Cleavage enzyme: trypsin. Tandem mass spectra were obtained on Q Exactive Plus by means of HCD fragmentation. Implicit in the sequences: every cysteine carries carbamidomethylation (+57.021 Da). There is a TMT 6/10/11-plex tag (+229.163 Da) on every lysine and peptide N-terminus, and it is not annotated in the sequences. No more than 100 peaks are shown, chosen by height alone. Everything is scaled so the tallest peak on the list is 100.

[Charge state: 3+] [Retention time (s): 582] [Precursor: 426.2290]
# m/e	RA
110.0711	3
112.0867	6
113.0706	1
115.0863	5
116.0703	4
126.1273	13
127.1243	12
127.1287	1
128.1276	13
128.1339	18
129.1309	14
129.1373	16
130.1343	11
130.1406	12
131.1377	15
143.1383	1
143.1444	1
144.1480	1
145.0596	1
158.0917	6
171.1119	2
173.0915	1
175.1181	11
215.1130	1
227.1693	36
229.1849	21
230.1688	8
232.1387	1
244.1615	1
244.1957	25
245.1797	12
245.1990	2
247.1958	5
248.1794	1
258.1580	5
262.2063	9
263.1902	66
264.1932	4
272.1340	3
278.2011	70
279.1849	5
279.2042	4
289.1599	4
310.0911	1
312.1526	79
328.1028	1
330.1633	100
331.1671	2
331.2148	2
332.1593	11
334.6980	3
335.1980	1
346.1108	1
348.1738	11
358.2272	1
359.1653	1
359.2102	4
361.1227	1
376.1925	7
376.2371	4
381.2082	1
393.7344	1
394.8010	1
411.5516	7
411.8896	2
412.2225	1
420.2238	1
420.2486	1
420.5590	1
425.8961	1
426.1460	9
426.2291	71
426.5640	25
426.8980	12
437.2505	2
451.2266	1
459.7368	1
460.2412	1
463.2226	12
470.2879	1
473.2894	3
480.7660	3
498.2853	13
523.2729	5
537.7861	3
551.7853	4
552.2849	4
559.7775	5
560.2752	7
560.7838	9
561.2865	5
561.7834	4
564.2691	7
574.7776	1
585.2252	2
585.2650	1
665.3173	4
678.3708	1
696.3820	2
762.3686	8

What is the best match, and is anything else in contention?
1. ERPTTSSGGR (confidence 0.99)

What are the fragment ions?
{"112.0867": "Imm-R-NH3", "126.1273": "reporter", "127.1243": "reporter", "127.1287": "reporter", "128.1276": "reporter", "128.1339": "reporter", "129.1309": "reporter", "129.1373": "reporter", "130.1343": "reporter", "130.1406": "reporter", "131.1377": "reporter", "158.0917": "y1-NH3", "175.1181": "y1", "215.1130": "y2-NH3", "230.1688": "intact tag", "232.1387": "y2", "258.1580": "b2^2+", "272.1340": "y3-NH3", "289.1599": "y3", "331.2148": "a1", "359.1653": "y4-NH3", "359.2102": "b1", "376.1925": "y4", "420.2238": "p-H2O^3+", "420.5590": "p-H2O^3+ M+1", "426.2291": "p^3+", "426.5640": "p^3+ M+1", "426.8980": "p^3+ M+2", "451.2266": "y9-NH3^2+", "459.7368": "y9^2+", "460.2412": "y9^2+ M+1", "463.2226": "y5", "498.2853": "b2-NH3", "523.2729": "b8^2+", "551.7853": "b9^2+", "552.2849": "b9^2+ M+1", "564.2691": "y6", "665.3173": "y7", "696.3820": "b4-NH3", "762.3686": "y8"}

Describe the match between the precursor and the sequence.
The error is -6.4 ppm, given a calculated m/z of 426.2317.

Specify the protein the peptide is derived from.
Ataxin-3 (Atxn3, Q9CVD2), residues 310 to 319.

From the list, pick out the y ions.
y1, y2, y3, y4, y5, y6, y7, y8 and y9.